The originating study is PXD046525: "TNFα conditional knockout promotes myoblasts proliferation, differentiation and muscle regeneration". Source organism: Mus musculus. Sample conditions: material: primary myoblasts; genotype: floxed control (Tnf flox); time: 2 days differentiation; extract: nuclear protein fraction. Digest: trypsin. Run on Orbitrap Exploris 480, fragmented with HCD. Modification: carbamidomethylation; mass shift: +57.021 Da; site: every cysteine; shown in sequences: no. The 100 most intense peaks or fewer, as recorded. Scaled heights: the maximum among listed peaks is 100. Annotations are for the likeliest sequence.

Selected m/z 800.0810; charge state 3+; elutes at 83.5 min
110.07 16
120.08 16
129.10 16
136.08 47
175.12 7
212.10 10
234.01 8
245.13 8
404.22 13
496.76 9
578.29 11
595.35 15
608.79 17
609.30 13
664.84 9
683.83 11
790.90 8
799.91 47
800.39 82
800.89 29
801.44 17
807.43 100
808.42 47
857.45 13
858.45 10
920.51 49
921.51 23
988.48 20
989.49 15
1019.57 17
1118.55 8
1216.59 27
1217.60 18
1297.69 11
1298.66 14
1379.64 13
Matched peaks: 595.35 -> y(5), 807.43 -> y(7), 404.22 -> y(7)(2+), 920.51 -> y(8), 1019.57 -> y(9), 1297.69 -> y(11), 857.45 -> b(8), 988.48 -> b(9), 1216.59 -> b(11), 608.79 -> b(11)(2+), 1379.64 -> b(12), 129.10 -> y(1)-18, 245.13 -> int MI, 120.08 -> F immonium, 136.08 -> Y immonium, 858.45 -> b(8) M+1, 921.51 -> y(8) M+1, 989.49 -> b(9) M+1, 1217.60 -> b(11) M+1
Best hit: LKGEDNTVMIDYVLPDFSTIK
Reliability: 90%
Mods: none; Calculated mass: 2397.2138 Da; Precursor error: +3.1 ppm; Bond coverage: 8 of 20; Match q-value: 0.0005; Protein: Actin-related protein 6 (Actr6, Q9D864); Location: 225-245